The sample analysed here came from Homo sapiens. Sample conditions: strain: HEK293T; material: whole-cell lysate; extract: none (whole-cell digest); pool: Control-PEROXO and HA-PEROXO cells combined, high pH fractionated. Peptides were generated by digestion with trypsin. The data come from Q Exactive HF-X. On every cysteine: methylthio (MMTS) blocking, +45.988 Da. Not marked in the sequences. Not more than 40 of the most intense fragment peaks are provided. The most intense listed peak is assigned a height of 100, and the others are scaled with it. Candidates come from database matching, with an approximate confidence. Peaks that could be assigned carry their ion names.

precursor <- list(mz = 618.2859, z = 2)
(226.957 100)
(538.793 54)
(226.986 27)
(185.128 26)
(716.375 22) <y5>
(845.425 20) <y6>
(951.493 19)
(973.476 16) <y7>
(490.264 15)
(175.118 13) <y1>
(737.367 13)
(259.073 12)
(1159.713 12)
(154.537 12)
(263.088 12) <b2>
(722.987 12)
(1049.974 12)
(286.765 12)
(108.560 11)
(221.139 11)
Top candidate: LCQENQWLR
Confidence: secure
Could also be: -
Formula: C52H82N16O15S2
Error: -1.2 ppm
Intensity explained: 19%
Bonds covered: 4 of 8
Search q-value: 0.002
Measured neutral mass: 1234.557 Da